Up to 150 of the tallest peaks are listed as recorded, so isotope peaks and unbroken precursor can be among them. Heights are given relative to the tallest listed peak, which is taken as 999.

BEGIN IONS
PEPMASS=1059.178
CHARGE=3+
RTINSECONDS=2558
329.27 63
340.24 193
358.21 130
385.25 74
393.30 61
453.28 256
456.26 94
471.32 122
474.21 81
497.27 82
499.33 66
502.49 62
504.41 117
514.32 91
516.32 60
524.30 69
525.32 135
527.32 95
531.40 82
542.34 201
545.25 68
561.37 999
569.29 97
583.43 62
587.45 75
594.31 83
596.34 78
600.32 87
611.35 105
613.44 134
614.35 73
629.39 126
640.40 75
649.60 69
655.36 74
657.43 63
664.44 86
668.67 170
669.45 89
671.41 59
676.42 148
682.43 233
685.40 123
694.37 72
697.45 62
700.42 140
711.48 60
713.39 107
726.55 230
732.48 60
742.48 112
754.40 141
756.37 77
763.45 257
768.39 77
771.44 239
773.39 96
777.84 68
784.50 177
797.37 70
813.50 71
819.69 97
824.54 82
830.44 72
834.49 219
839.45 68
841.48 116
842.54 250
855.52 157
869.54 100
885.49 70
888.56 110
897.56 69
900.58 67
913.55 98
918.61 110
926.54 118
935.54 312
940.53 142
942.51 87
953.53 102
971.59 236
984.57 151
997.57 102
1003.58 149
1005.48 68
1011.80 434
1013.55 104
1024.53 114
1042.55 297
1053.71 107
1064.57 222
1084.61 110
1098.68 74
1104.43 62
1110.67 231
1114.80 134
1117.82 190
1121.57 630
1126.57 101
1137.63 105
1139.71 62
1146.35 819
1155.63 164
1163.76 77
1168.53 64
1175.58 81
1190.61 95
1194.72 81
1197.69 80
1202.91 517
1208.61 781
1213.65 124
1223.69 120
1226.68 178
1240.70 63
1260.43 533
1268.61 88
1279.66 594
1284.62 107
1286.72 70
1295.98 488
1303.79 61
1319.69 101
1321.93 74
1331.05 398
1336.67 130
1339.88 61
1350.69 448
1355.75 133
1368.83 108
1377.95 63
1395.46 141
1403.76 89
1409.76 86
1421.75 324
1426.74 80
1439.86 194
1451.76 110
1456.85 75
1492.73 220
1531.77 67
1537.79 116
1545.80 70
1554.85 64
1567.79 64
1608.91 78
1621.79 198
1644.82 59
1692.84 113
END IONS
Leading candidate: (+57.02)-GAATIASAAAEALAEQAEAAAASGETASDPAAFR [moderate, 65%]
Measured neutral mass: 3174.512 Da
Fragment ions: {"561.37": "y5", "1208.61": "y12", "1121.57": "y11", "1279.66": "y13", "1202.91": "y25^2+", "1350.69": "y14", "1421.75": "y15", "935.54": "y9", "1042.55": "b12", "763.45": "y7", "453.28": "b5-H2O", "842.54": "b10", "771.44": "b9", "971.59": "b11", "682.43": "b8-H2O", "1064.57": "y10", "1492.73": "y16", "834.49": "y8", "542.34": "b6", "1621.79": "y17", "340.24": "b4-H2O", "1226.68": "b14", "1155.63": "b13", "984.57": "b22^2+", "676.42": "y6", "700.42": "b8", "1355.75": "b15", "358.21": "b4", "629.39": "b7", "471.32": "b5", "1024.53": "b12-H2O", "1692.84": "y18", "1137.63": "b13-H2O", "611.35": "b7-H2O", "953.53": "b11-H2O", "913.55": "b20^2+", "1190.61": "y12-H2O", "514.32": "a6", "1403.76": "y15-H2O", "1409.76": "y30^2+", "824.54": "b10-H2O", "640.40": "y13^2+", "524.30": "b6-H2O", "1554.85": "b17", "393.30": "y3", "711.48": "y15^2+"}

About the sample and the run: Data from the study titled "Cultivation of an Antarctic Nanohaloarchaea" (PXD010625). Recorded for this sample: run type: fraction series; organism: Candidatus Nanohaloarchaeum antarcticus with Halorubrum lacusprofundi (enrichment co-culture); material: cells (whole cell protein extract); extract: SDS-PAGE gel slice, in-gel trypsin digest; fraction: gel slice below 52 kDa. The proteins were cleaved with trypsin. Mass spectrometer used: Orbitrap Fusion Lumos. Fragment masses are of low resolution, good to about 0.5 m/z.